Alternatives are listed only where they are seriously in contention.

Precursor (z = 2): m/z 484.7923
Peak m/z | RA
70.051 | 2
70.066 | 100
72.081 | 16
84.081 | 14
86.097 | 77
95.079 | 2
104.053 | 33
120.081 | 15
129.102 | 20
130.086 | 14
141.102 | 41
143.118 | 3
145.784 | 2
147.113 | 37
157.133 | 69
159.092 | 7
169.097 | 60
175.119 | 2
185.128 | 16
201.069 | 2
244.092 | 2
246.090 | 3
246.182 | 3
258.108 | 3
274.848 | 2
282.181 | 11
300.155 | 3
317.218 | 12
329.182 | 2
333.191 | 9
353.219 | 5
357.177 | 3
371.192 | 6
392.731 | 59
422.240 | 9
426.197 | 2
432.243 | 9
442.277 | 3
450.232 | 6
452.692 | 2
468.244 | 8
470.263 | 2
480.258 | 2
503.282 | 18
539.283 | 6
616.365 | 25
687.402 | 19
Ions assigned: {"147.113": "y(1)", "246.182": "y(2)", "317.218": "y(3)", "432.243": "y(4)", "503.282": "y(5)", "616.365": "y(6)", "687.402": "y(7)", "392.731": "y(8)++", "185.128": "b(2)", "282.181": "b(3)", "353.219": "b(4)", "129.102": "y(1)-H2O", "130.086": "y(1)-NH3", "157.133": "a(2)", "141.102": "internal PA-CO", "169.097": "internal PA", "258.108": "internal ADA", "300.155": "internal IAD", "357.177": "internal ADAV", "371.192": "internal AIAD", "468.244": "internal PAIAD", "539.283": "internal PAIADA", "70.066": "immonium P", "72.081": "immonium V", "84.081": "immonium K-NH3", "86.097": "immonium L/I"}
First choice: ALPAIADAVK
Probability: 99%
Other candidates: none
Modified residues: none; Chemical formula: C44H77N11O13; Calculated monoisotopic mass: 967.5702 Da; Precursor mass error: -0.2 ppm; Bond coverage: 8 of 9; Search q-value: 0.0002

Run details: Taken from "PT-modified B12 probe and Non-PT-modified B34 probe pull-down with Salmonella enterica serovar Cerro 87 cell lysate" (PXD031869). The biological source of the sample is Salmonella enterica subsp. enterica serovar Cerro. Streptavidin bead pull-down with biotinylated DNA probes, SDS-PAGE, in-gel trypsin digestion, Strata X desalting, nano-LC C18 (44 min gradient), Q Exactive HCD MS/MS, Mascot search. Experimental condition: strain: Cerro 87; material: cell lysate pull-down; medium: LB; treatment: PT-modified DNA probe B12 pull-down. Digested with trypsin. Instrument for these spectra: Q Exactive.